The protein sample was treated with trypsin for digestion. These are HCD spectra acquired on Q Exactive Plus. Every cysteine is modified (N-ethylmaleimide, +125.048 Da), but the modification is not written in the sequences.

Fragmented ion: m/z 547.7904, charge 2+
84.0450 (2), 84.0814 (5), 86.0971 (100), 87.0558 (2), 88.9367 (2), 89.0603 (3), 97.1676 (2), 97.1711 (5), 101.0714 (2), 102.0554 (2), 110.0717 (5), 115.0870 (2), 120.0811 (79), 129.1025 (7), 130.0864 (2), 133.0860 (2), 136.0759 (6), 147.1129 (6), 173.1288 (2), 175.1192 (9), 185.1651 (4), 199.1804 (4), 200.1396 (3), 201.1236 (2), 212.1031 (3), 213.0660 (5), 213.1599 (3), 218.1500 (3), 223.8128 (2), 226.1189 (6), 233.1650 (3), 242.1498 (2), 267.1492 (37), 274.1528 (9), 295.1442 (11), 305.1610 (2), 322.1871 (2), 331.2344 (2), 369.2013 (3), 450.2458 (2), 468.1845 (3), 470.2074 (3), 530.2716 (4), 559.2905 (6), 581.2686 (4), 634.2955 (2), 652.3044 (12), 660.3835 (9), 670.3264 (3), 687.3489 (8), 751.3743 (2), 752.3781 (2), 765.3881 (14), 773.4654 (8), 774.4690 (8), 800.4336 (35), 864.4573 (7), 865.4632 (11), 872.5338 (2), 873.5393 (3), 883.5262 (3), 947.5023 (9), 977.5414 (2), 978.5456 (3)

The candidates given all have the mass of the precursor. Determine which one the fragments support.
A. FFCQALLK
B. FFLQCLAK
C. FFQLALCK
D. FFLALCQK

B - FFLQCLAK.

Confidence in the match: almost certain
Fragment ions: L/I immonium at 86.10, F immonium at 120.08, a2 at 267.15, y6 at 800.43, b2 at 295.14, y7 at 947.50, y5 at 687.35, y1-H2O at 129.10, y4 at 559.29, y1 at 147.11, K-NH3 immonium at 84.08, y5-NH3 at 670.33, y2-H2O at 200.14, int LQC at 470.21, y2 at 218.15, y1-NH3 at 130.09, int LQ at 242.15, y2-NH3 at 201.12, y3 at 331.23, Q-NH3 immonium at 84.05, Q immonium at 101.07
Further peaks fit a co-eluting peptide: SQHDLAIVIIPQFR/3 at m/z 546.31, with y1 at 175.12, y2 at 322.19, y3 at 450.25, b4 at 468.18, b5 at 581.27, b6 at 652.30, y5 at 660.38, b7 at 765.39, y6 at 773.47, b8 at 864.46, y7 at 872.53, b9 at 977.54